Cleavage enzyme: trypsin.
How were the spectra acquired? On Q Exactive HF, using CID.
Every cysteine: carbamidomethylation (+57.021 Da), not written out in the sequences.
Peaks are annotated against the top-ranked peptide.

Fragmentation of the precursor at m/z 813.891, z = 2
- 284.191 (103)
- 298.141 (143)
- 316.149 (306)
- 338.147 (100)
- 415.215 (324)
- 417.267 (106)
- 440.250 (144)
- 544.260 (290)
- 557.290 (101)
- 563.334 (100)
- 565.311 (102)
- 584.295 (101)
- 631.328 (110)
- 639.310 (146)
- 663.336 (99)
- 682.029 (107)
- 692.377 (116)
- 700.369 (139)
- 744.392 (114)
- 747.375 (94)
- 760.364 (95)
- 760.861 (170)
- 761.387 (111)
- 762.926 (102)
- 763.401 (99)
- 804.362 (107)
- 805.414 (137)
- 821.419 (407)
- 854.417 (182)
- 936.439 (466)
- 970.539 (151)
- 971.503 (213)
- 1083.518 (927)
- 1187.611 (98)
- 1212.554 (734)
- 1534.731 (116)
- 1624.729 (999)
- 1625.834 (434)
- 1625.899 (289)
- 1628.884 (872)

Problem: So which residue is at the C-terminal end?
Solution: Arginine (R).

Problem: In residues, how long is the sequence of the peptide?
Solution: It contains 13 residues.

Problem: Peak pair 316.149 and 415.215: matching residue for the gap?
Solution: Here the gap is 99.066, a match for valine (V) with its residue mass of 99.068.

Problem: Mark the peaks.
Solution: 563.334 y4, 692.377 y5 +E, 821.419 y6 +E, 936.439 y7 +D, 1083.518 y8 +F, 1212.554 y9 +E, 316.149 b3 +DSL, 415.215 b4 +V, 544.260 b5 +E, 747.375 y12-18^2, 298.141 b3-18

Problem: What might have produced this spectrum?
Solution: DSLVEFDEEFIQR
Conf.: 0.99
Competing matches: none

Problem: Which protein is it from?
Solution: Protein prune homolog 2 (Prune2, Q52KR3), residues 558 to 570.

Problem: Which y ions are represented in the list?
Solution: y4, y5, y6, y7, y8 and y9.

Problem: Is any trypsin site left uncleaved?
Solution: Zero.

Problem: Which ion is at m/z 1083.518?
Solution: m/z 1083.518 = y8; the last 8 residues (FDEEFIQR), charge 1+.